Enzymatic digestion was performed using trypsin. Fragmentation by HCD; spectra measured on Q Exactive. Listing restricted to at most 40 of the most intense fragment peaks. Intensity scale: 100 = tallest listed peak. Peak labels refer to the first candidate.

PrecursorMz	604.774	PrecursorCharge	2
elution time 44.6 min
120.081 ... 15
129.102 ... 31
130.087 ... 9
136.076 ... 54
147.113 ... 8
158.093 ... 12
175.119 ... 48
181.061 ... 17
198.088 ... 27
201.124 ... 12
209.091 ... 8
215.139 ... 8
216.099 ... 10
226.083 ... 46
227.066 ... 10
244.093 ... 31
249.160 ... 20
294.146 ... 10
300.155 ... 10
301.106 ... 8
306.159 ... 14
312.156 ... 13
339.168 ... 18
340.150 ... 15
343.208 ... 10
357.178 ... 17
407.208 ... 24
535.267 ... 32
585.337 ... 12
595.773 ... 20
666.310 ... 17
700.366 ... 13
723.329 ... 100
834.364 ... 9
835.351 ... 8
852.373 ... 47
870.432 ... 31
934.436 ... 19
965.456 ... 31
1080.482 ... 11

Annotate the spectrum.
{"y6": 723.329, "y1": 175.119, "y7": 852.373, "b2-H2O": 226.083, "y4": 535.267, "y8": 965.456, "b2": 244.093, "y3": 407.208, "p-H2O^2": 595.773, "b3-H2O": 339.168, "b3": 357.178, "y5": 666.310, "b3-NH3": 340.150, "y2": 306.159, "y1-NH3": 158.093, "y9": 1080.482, "b2-NH3": 227.066, "internal LEG": 300.155, "a2": 216.099, "y7-H2O": 834.364, "y7-NH3": 835.351}

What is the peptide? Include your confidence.
QDLEGMQTMR
Certainty: almost certain, 99%
Lower-ranked matches: none in contention

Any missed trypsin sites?
Missed sites: 0.